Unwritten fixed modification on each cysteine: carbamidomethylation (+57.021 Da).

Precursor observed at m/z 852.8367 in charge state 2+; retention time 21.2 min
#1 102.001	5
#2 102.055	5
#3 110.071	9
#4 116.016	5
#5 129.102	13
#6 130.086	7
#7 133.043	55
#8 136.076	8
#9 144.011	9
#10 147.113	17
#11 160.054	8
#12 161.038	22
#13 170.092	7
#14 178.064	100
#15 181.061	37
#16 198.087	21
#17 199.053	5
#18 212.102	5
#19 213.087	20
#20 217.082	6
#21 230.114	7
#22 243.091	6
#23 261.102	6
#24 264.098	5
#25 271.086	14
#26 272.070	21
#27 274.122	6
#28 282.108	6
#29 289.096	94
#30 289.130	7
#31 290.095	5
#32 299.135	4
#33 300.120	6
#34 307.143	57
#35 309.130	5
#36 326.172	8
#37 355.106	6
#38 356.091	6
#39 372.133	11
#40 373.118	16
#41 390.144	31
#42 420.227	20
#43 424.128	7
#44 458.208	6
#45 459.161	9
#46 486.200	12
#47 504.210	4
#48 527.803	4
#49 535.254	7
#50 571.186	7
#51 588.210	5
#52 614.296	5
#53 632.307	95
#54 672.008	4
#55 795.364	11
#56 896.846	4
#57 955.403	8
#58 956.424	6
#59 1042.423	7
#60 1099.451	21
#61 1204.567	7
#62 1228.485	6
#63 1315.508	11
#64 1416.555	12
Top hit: CQTSEGSCYPDLCK [99%]
Modified residues: only the fixed ones; Theoretical neutral mass: 1703.6589 Da; Precursor mass error: -0.1 ppm; Share of listed intensity explained: 64%; Cleavages seen: 12 of 13; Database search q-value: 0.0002; Measured neutral mass: 1703.659 Da; Residues whose order the peaks leave open: C1-Q2
What each peak is: [(147.113, "y1"), (307.143, "y2"), (420.227, "y3"), (535.254, "y4"), (632.307, "y5"), (795.364, "y6"), (955.403, "y7"), (1042.423, "y8"), (1099.451, "y9"), (1228.485, "y10"), (289.096, "b2"), (390.144, "b3"), (129.102, "y1-H2O"), (130.086, "y1-NH3"), (289.130, "y2-H2O"), (614.296, "y5-H2O"), (271.086, "b2-H2O"), (272.070, "b2-NH3"), (372.133, "b3-H2O"), (373.118, "b3-NH3"), (459.161, "b4-H2O"), (588.210, "b5-H2O"), (133.043, "a1"), (261.102, "a2"), (212.102, "internal QT-H2O"), (213.087, "internal PD"), (217.082, "internal SE"), (230.114, "internal QT"), (274.122, "internal LC"), (326.172, "internal PDL"), (486.200, "internal PDLC"), (102.055, "imm(E)"), (136.076, "imm(Y)")]

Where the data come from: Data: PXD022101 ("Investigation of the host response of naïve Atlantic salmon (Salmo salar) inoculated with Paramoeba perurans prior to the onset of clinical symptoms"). The sample was sourced from Salmo salar. The sample: material: blood serum. The peptides result from digestion with trypsin. Run on Q Exactive, fragmented with HCD.